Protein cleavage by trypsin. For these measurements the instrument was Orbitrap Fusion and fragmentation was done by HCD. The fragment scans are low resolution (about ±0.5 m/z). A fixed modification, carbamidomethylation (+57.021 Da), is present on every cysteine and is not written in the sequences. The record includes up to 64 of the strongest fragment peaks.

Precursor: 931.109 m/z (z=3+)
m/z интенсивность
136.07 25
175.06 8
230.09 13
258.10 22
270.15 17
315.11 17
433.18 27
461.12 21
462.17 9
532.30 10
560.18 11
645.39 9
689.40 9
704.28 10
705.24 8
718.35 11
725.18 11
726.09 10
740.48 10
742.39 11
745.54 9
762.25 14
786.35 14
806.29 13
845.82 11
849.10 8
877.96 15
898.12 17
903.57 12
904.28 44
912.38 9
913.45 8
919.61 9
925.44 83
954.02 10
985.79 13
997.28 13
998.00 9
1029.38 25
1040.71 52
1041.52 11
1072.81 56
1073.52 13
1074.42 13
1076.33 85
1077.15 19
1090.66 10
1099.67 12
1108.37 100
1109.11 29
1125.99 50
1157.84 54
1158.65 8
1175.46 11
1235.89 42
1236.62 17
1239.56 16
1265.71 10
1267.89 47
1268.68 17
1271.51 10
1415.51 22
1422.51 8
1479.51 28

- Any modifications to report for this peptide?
  Yes, the peptide bears oxidation on M13.

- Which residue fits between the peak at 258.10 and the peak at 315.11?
  The gap amounts to 57.01; the matching residue is glycine (G) at residue mass 57.02.

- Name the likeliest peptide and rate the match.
  1. QEGYVASSSEAEM(+15.99)RETTLTTSTQIR 99%

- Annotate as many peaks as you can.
  1108.37: y20++ | 925.44: precursor-H2O+++ | 1072.81: y19++ | 1157.84: y21++ | 1267.89: y23++ | 1029.38: y18++ | 136.07: Y immonium | 258.10: b2 | 461.12: b4-NH3 | 270.15: y2-H2O | 315.11: b3 | 1239.56: y22++ | 230.09: a2 | 985.79: y17++ | 806.29: y7 | 560.18: b5-NH3 | 718.35: b7-NH3 | 704.28: y12++ | 919.61: y8 | 175.06: y1

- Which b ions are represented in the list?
  b2 and b3.